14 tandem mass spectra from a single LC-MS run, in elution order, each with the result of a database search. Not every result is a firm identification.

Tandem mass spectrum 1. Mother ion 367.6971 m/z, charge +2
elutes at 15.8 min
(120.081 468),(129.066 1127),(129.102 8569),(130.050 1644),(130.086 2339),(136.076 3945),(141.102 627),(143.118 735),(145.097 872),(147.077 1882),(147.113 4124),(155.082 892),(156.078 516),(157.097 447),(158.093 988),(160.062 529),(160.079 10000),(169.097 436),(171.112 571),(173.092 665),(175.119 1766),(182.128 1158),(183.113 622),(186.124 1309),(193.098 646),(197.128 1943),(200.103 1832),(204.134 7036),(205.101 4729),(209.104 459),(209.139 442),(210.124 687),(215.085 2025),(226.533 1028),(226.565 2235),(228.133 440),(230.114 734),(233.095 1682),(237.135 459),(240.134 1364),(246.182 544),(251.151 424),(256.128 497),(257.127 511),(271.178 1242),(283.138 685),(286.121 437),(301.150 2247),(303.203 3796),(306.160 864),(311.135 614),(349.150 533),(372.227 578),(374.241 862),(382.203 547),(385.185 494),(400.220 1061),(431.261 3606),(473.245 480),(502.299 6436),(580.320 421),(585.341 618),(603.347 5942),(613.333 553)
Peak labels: 147.113 y(1)+ +K, 204.134 y(2)+ +G, 303.203 y(3)+ +V, 374.241 y(4)+ +A, 431.261 y(5)+ +G, 502.299 y(6)+ +A, 603.347 y(7)+ +T, 233.095 b(2)+ +MT, 129.102 y(1)-H2O+, 130.086 y(1)-NH3+, 186.124 y(2)-H2O+, 585.341 y(7)-H2O+, 215.085 b(2)-H2O+, 286.121 b(3)-H2O+, 205.101 a(2)+, 129.066 AG internal, 143.118 AV-CO internal, 145.097 TA-CO internal, 155.082 TA-H2O internal, 157.097 VG internal, 171.112 AV internal, 173.092 TA internal, 200.103 AGA internal, 228.133 GAV internal, 230.114 TAG internal, 301.150 TAGA internal
Candidate: MTAGAVGK [99%]
Modifications: none
Calculated mass: 733.3793 Da
Bond coverage: 7 of 7
Taxon: Fervidobacterium pennivorans

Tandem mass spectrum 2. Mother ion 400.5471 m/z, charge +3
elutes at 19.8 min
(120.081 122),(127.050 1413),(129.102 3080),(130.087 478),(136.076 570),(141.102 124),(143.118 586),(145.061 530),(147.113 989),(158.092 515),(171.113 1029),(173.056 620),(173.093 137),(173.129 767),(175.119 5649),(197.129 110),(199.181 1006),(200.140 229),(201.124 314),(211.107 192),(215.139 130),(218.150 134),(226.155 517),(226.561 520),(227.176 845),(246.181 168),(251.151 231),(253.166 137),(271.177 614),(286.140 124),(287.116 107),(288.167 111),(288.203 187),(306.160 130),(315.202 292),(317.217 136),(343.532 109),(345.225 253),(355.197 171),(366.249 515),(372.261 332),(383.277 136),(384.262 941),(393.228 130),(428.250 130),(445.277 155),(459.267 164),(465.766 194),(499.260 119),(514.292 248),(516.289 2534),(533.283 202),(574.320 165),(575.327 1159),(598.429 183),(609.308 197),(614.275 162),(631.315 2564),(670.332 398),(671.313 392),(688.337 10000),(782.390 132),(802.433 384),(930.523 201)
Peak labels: 147.113 y(1)+ +K, 246.181 y(2)+ +V, 317.217 y(3)+ +A, 445.277 y(4)+ +Q, 574.320 y(5)+ +E, 802.433 y(7)+ +EV, 930.523 y(8)+ +K, 465.766 y(8)++, 514.292 y(9)++ +P, 173.056 b(2)+ +GD, 129.102 y(1)-H2O+, 130.087 y(1)-NH3+, 428.250 y(4)-NH3+, 145.061 a(2)+
Candidate: GDPKEVEQAVK [90%]
Modifications: none
Calculated mass: 1198.6194 Da
Bond coverage: 8 of 10
Taxon: Fervidobacterium pennivorans

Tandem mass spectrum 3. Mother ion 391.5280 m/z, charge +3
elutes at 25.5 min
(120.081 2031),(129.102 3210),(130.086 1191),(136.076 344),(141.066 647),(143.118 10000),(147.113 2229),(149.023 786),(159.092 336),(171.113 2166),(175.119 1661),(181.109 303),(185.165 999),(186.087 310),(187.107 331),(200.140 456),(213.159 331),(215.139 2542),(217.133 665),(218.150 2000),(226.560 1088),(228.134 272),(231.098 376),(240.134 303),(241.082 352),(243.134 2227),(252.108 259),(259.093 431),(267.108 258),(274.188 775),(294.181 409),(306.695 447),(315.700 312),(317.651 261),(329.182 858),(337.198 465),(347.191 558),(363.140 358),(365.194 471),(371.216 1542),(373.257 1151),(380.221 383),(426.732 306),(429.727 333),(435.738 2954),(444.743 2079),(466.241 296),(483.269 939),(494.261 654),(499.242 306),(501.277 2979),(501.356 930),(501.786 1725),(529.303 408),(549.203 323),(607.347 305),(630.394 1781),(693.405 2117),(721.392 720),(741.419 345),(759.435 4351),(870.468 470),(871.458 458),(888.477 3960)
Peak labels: 147.113 y(1)+ +K, 218.150 y(2)+ +A, 347.191 y(3)+ +E, 494.261 y(4)+ +F, 607.347 y(5)+ +L, 721.392 y(6)+ +N, 429.727 y(7)++ +H, 186.087 b(2)+ +AN, 129.102 y(1)-H2O+, 130.086 y(1)-NH3+, 200.140 y(2)-H2O+, 329.182 y(3)-H2O+, 549.203 b(5)-NH3+, 120.081 imm(F)
Candidate: ANEHNLFEAK [99%]
Modifications: none
Calculated mass: 1171.5622 Da
Bond coverage: 8 of 9
Taxon: Fervidobacterium pennivorans

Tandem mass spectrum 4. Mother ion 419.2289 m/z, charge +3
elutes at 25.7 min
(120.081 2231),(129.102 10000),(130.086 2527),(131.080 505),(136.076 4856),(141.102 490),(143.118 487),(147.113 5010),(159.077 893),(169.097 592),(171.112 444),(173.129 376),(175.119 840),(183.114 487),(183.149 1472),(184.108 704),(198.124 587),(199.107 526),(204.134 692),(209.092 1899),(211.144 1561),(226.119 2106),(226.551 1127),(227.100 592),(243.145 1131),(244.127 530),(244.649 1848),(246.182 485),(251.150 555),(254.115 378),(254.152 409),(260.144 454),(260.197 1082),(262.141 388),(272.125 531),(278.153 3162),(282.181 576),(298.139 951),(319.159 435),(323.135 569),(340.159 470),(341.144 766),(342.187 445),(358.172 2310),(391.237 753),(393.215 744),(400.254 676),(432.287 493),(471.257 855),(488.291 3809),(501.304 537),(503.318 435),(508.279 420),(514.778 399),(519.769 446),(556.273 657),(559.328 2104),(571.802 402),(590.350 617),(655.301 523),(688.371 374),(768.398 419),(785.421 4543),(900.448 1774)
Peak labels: 147.113 y(1)+ +K, 278.153 y(2)+ +M, 391.237 y(3)+ +I, 488.291 y(4)+ +P, 244.649 y(4)++, 559.328 y(5)+ +A, 688.371 y(6)+ +E, 785.421 y(7)+ +P, 393.215 y(7)++, 900.448 y(8)+ +D, 514.778 y(9)++ +K, 571.802 y(10)++ +N, 471.257 b(4)+, 129.102 y(1)-H2O+, 130.086 y(1)-NH3+, 260.144 y(2)-H2O+, 282.181 API internal, 298.139 PEA internal, 342.187 PIM internal, 358.172 NKD internal, 508.279 PEAPI internal
Candidate: INKDPEAPIMK [99%]
Modifications: none
Calculated mass: 1254.6642 Da
Bond coverage: 10 of 10
Taxon: Fervidobacterium pennivorans

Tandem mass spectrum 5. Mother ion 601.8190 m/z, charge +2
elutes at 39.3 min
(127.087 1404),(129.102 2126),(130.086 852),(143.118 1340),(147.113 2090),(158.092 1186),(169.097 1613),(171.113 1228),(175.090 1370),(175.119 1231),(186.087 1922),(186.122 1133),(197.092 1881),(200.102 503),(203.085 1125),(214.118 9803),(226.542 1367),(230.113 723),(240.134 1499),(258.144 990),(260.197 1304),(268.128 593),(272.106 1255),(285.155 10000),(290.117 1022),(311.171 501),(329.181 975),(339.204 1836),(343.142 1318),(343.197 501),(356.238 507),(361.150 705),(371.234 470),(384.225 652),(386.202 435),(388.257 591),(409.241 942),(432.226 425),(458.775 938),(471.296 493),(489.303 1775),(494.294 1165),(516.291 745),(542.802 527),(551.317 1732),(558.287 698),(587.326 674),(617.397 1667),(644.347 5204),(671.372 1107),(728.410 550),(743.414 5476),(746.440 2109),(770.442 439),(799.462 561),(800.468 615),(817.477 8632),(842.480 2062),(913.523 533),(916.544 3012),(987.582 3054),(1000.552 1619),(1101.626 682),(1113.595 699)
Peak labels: 175.119 y(1)+ +R, 516.291 y(6)+, 587.326 y(7)+ +A, 644.347 y(8)+ +G, 743.414 y(9)+ +V, 842.480 y(10)+ +V, 913.523 y(11)+ +A, 1000.552 y(12)+ +S, 203.085 b(2)+ +AM, 290.117 b(3)+ +S, 361.150 b(4)+ +A, 158.092 y(1)-NH3+, 272.106 b(3)-H2O+, 343.142 b(4)-H2O+, 175.090 a(2)+, 200.102 GAA internal, 214.118 AAA internal, 240.134 SAV-H2O internal, 258.144 SAV internal, 285.155 AAAA internal
Candidate: AMSAVVGAAAAGAR [99%]
Modifications: none
Calculated mass: 1201.6237 Da
Bond coverage: 8 of 13
Taxon: Fervidobacterium pennivorans

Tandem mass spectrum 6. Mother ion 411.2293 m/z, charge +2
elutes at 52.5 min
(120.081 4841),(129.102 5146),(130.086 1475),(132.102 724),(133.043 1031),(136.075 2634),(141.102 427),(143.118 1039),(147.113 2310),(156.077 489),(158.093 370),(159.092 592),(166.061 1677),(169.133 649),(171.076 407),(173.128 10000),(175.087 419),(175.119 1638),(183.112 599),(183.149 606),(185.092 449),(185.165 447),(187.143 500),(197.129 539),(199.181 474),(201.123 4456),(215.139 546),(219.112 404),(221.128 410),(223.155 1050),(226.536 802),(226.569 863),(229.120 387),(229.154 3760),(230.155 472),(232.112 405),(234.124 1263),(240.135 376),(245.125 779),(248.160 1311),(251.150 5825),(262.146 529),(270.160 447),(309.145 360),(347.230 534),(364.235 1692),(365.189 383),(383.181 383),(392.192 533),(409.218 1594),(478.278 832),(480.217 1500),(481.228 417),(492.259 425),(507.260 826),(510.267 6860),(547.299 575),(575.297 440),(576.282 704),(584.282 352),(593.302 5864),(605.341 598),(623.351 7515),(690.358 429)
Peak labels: 132.102 y(1)+ +L, 229.154 y(2)+ +P, 251.150 b(2)+ +IH, 364.235 b(3)+ +I, 478.278 b(4)+ +N, 593.302 b(5)+ +D, 690.358 b(6)+ +P, 575.297 b(5)-H2O+, 576.282 b(5)-NH3+, 223.155 a(2)+, 480.217 HIND internal
Candidate: IHINDPL [95%]
Modifications: none
Calculated mass: 820.4443 Da
Bond coverage: 5 of 6
Taxon: Fervidobacterium pennivorans

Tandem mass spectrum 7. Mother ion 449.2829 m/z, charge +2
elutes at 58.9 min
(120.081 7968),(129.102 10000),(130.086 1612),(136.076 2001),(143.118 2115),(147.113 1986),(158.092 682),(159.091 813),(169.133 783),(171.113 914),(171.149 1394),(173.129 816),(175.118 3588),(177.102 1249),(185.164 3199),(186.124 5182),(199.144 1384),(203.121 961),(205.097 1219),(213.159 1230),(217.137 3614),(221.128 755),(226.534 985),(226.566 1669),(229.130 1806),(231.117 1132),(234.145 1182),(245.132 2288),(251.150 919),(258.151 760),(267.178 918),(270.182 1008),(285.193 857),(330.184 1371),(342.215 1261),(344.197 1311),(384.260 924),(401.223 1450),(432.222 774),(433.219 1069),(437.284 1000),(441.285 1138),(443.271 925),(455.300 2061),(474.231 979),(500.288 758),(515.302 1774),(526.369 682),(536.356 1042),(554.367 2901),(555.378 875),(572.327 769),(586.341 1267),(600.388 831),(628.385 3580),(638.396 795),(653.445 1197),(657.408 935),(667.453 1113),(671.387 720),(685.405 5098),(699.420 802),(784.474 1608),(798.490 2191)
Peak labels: no assignments
Candidate: unidentified

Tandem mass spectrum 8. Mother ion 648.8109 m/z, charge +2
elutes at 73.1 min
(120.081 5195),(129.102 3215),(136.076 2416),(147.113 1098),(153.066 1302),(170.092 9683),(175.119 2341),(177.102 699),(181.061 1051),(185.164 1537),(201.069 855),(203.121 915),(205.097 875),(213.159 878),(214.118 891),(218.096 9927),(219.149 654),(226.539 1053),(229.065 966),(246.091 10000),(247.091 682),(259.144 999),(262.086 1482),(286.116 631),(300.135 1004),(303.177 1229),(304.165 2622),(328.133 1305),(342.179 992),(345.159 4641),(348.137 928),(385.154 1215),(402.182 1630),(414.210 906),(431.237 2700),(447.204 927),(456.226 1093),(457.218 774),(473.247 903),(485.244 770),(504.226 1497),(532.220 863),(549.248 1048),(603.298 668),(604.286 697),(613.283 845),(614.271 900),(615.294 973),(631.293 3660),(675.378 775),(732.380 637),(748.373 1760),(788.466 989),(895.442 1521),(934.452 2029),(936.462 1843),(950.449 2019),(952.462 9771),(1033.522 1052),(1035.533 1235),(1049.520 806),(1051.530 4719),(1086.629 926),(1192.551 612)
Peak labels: 175.119 y(1)+ +R, 303.177 y(3)+ +GA, 431.237 y(4)+ +Q, 748.373 y(6)+ +VW(+31.99), 895.442 y(7)+ +F, 952.462 y(8)+ +G, 1051.530 y(9)+ +V, 246.091 b(2)+ +NM, 345.159 b(3)+ +V, 402.182 b(4)+ +G, 549.248 b(5)+ +F, 414.210 y(4)-NH3+, 229.065 b(2)-NH3+, 328.133 b(3)-NH3+, 385.154 b(4)-NH3+, 532.220 b(5)-NH3+, 631.293 b(6)-NH3+, 218.096 a(2)+, 177.102 GF-CO internal, 205.097 GF internal, 304.165 VGF internal, 120.081 imm(F)
Candidate: NMVGFVW(+31.99)QGAR [90%]
Modifications: dioxidation on W7
Calculated mass: 1295.6081 Da
Bond coverage: 7 of 10
Taxon: Fervidobacterium pennivorans

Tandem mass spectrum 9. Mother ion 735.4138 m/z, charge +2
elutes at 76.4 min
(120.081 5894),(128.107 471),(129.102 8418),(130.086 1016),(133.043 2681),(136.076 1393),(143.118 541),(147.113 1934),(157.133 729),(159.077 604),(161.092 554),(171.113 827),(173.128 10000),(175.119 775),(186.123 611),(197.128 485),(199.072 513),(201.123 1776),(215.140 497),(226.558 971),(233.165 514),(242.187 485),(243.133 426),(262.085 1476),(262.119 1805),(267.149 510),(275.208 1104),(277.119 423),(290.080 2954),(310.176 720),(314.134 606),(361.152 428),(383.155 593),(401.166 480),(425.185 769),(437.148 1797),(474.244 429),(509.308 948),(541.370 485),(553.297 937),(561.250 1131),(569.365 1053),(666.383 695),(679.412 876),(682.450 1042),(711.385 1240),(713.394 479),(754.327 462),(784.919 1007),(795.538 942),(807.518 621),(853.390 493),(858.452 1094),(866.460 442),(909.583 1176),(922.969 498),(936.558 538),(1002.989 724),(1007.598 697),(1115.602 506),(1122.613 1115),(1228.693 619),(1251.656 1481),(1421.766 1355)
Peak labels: 161.092 y(2)+ +AA, 561.250 y(6)+, 569.365 b(5)+, 682.450 b(6)+ +I, 795.538 b(7)+ +I, 909.583 b(8)+ +N, 541.370 a(5)+
Candidate: KVDLIIINPTDSAA [80%] or something unlisted [20%]

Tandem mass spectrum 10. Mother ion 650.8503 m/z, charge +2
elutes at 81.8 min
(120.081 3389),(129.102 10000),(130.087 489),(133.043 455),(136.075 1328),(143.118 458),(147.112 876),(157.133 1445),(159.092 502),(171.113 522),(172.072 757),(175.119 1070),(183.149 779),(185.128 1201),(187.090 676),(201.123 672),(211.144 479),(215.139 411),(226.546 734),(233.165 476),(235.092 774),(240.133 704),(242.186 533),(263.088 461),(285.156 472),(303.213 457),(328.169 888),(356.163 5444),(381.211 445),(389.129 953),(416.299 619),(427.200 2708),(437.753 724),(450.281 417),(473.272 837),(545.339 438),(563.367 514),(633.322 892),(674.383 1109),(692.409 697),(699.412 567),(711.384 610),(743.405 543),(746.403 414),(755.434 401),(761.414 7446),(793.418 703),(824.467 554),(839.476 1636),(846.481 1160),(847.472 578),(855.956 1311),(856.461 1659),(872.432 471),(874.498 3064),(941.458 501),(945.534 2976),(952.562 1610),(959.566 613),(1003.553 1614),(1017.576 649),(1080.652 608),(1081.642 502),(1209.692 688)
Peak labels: 147.112 y(1)+ +K, 303.213 y(2)+ +R, 416.299 y(3)+ +I, 545.339 y(4)+ +E, 674.383 y(5)+ +E, 761.414 y(6)+ +S, 381.211 y(6)++, 874.498 y(7)+ +I, 437.753 y(7)++, 945.534 y(8)+ +A, 473.272 y(8)++, 356.163 b(3)+ +C(+39.99)LV, 427.200 b(4)+ +A, 129.102 y(1)-H2O+, 130.087 y(1)-NH3+, 743.405 y(6)-H2O+, 328.169 a(3)+
Candidate: C(+39.99)LVAISEEIRK [65%] or C(+39.99)LVALSEEIRK [5%] or something unlisted [30%]

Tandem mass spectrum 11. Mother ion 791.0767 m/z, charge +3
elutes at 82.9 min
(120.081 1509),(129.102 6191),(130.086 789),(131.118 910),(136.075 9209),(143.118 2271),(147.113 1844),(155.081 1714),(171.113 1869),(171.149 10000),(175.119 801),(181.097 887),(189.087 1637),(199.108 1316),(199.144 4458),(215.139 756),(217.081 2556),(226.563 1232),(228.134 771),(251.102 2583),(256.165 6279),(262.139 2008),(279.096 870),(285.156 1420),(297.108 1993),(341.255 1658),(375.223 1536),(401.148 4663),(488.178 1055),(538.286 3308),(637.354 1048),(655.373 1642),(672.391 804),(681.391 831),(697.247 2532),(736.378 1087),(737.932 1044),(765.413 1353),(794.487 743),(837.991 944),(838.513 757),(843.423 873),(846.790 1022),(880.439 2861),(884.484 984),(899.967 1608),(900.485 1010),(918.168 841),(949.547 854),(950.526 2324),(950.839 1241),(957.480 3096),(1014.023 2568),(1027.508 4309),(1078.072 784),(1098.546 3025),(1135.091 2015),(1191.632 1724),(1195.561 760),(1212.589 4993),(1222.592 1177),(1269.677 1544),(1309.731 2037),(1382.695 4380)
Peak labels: 297.108 y(2)+ +YD, 697.247 y(6)+, 171.113 b(2)+ +GL, 949.547 b(10)+, 681.391 b(14)++, 737.932 b(15)++ +L, 837.991 b(17)++ +LS, 279.096 y(2)-H2O+, 672.391 b(14)-H2O++, 143.118 a(2)+, 136.075 imm(Y)
Candidate: GLKGPDGKPVPTLTLLSPGMDYD [90%]
Modifications: none
Calculated mass: 2370.2141 Da
Bond coverage: 6 of 22
Taxon: Fervidobacterium pennivorans

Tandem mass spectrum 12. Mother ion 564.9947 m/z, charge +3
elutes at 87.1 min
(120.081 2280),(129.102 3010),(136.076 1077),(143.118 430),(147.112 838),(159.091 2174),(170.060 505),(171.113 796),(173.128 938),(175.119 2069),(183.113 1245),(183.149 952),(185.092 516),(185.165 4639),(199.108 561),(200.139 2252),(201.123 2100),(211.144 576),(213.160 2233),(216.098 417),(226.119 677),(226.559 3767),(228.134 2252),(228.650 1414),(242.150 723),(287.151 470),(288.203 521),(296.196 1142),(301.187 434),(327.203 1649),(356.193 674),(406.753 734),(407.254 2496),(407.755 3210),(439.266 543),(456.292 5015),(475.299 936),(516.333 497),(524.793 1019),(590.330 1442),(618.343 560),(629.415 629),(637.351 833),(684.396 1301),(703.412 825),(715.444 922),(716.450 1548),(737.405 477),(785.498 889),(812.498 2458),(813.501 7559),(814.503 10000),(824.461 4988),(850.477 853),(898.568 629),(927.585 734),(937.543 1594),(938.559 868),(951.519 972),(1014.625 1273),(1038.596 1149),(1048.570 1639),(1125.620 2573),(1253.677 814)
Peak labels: 175.119 y(1)+ +R, 288.203 y(2)+ +I, 456.292 y(4)+ +PA, 228.650 y(4)++, 824.461 y(8)+, 937.543 y(9)+ +I, 1038.596 y(10)+ +T, 1125.620 y(11)+ +S, 1253.677 y(12)+ +Q, 213.160 b(2)+ +VL, 327.203 b(3)+ +N, 439.266 y(4)-NH3+, 618.343 y(12)-H2O++, 185.165 a(2)+, 356.193 NIQ internal
Candidate: VLNIQSTIDT(-18.01)GLPAIR [35%] or VLNIQSTID(-18.01)TGLPAIR [25%] or VLNIQSTID(-18.01)TGLPALR [25%]

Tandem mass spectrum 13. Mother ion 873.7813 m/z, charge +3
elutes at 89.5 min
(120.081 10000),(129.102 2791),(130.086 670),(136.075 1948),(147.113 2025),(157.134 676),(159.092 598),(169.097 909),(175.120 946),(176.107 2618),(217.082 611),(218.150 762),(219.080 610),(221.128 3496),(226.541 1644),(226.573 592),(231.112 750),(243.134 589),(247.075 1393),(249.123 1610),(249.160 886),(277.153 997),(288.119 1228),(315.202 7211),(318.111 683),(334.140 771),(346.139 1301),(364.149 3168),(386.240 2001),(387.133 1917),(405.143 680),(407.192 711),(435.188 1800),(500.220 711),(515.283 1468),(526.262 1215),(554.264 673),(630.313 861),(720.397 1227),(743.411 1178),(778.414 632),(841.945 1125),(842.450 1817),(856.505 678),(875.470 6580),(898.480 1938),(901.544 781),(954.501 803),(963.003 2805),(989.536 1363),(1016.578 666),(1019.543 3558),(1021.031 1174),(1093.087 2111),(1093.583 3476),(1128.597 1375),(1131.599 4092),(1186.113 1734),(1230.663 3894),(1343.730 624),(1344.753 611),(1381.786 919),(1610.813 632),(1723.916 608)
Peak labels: 147.113 y(1)+ +K, 218.150 y(2)+ +A, 315.202 y(3)+ +P, 386.240 y(4)+ +A, 515.283 y(5)+ +E, 630.313 y(6)+ +D, 720.397 y(14)++, 841.945 y(16)++ +QN(+0.98), 898.480 y(17)++ +L, 963.003 y(18)++ +E, 1019.543 y(19)++ +L, 1093.087 y(20)++ +F, 1128.597 y(21)++ +A, 1186.113 y(22)++ +D, 249.123 b(2)+ +FT, 364.149 b(3)+ +D, 435.188 b(4)+ +A, 129.102 y(1)-H2O+, 130.086 y(1)-NH3+, 231.112 b(2)-H2O+, 346.139 b(3)-H2O+, 221.128 a(2)+, 407.192 a(4)+, 169.097 AP internal, 217.082 TD internal, 243.134 LE internal, 288.119 TDA internal, 334.140 DAF internal, 120.081 imm(F), 842.450 y(16)++ iso1, 1093.583 y(20)++ iso1
Candidate: FTDAFLELQN(+0.98)GRVDAVVLDEAPAK [90%] or FTDAFLELQ(+0.98)NGRVDAVVLDEAPAK [10%]
Modifications: deamidation on N10
Calculated mass: 2618.3228 Da
Bond coverage: 14 of 23
Taxon: Fervidobacterium pennivorans

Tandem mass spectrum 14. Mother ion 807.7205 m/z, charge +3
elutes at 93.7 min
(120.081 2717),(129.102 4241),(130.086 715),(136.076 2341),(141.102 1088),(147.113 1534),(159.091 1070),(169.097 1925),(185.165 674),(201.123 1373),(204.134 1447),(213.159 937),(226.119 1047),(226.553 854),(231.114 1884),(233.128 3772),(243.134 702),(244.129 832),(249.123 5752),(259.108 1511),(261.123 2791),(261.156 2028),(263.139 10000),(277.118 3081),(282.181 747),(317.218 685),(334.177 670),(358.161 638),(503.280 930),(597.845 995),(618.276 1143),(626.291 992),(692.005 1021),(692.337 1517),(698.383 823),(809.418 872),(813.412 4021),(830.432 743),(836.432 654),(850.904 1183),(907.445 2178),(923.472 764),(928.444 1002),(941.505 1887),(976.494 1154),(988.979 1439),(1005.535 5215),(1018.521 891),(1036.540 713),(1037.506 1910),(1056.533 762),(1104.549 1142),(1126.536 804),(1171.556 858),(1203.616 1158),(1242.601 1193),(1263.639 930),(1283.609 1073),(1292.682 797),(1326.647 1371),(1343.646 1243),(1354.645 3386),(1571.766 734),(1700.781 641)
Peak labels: 147.113 y(1)+ +K, 261.156 y(2)+ +N, 503.280 y(4)+ +EL, 813.412 y(6)+ +YF, 928.444 y(7)+ +D, 1056.533 y(8)+ +K, 1171.556 y(9)+ +D, 1242.601 y(10)+ +A, 1343.646 y(11)+ +T, 1571.766 y(13)+ +DL, 1700.781 y(14)+ +E, 850.904 y(14)++, 907.445 y(15)++ +L, 988.979 y(16)++ +Y, 1037.506 y(17)++ +P, 692.005 y(17)+++, 277.118 b(2)+ +EF, 129.102 y(1)-H2O+, 130.086 y(1)-NH3+, 244.129 y(2)-NH3+, 259.108 b(2)-H2O+, 249.123 a(2)+, 358.161 LED internal, 618.276 PYLED internal, 120.081 imm(F), 136.076 imm(Y), 692.337 y(17)+++ iso1
Candidate: EFAPYLEDLTADKDYFELNK [99%]
Modifications: none
Calculated mass: 2420.1424 Da
Bond coverage: 15 of 19
Taxon: Fervidobacterium pennivorans

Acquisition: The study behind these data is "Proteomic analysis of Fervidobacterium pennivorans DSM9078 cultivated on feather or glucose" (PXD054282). Organism of origin: Fervidobacterium pennivorans DSM 9078. Recorded for this sample: strain: DSM 9078; genome: CP003260. Proteins were digested with trypsin. Measurements were performed with Orbitrap Exploris 480 as the instrument.